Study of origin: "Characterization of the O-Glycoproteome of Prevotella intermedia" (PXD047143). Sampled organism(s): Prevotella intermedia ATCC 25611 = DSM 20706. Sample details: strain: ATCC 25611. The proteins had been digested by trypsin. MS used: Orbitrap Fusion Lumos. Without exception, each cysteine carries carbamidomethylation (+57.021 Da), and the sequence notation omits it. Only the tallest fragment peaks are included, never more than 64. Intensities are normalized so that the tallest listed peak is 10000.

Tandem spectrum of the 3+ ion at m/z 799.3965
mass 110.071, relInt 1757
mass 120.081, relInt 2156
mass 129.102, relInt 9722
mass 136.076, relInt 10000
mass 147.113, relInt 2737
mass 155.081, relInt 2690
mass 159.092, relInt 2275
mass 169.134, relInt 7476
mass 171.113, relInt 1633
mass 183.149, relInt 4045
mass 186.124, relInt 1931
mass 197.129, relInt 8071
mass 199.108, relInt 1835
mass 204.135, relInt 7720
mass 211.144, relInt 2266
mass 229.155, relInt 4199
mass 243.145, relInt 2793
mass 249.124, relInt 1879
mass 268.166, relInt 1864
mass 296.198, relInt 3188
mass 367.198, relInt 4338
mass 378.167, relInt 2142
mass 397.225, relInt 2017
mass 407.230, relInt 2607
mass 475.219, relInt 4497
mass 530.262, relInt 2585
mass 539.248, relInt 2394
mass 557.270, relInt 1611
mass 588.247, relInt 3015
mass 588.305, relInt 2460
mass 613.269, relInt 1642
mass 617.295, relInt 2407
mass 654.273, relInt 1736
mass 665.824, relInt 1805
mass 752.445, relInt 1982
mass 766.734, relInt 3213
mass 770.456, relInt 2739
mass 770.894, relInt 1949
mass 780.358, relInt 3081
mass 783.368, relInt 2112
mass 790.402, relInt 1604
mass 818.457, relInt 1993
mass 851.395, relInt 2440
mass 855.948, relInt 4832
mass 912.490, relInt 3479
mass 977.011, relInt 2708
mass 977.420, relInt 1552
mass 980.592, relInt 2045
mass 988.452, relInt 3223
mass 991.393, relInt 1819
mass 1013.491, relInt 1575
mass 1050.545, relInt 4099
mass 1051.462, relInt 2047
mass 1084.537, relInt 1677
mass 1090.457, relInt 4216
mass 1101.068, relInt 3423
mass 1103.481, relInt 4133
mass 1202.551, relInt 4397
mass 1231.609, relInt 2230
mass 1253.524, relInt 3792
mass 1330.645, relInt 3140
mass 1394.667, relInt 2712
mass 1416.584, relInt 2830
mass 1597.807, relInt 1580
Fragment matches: 229.155 [y2], 770.456 [y6], 980.592 [y8], 855.948 [y13++], 1090.457 [b10], 1253.524 [b11], 1416.584 [b12], 211.144 [y2-H2O], 129.102 [a2], 186.124 [a3], 397.225 [int. PLW], 752.445 [int. PLWINK], 110.071 [H immonium], 120.081 [F immonium], 136.076 [Y immonium], 159.092 [W immonium]
Candidate: VGGDYGHFQEYYPLWINKPL
Probability: 0.80
Also possible: none of these (0.20)
Precursor neutral mass: 2395.168 Da